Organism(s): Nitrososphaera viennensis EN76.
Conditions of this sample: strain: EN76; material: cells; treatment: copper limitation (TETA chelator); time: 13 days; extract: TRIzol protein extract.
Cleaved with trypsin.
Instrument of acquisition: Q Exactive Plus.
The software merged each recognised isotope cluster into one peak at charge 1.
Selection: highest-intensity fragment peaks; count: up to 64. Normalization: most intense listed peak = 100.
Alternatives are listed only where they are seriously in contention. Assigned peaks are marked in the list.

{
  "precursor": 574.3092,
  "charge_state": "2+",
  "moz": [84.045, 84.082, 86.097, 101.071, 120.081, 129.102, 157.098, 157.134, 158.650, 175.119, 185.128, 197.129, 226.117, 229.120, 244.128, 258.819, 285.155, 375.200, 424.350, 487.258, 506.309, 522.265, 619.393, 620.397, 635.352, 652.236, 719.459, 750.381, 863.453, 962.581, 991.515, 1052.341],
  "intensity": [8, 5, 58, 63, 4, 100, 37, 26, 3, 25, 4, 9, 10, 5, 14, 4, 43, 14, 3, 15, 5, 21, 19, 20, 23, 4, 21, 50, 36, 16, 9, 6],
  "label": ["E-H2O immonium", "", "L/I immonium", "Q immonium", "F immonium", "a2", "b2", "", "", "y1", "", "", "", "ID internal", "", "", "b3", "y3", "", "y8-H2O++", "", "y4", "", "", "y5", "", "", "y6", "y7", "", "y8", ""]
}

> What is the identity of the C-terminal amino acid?
The residue is arginine (R).

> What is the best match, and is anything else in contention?
GVQIDLFAER
Probability: 99%

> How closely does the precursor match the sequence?
Against the calculated m/z of 574.3089, the error is +0.5 ppm.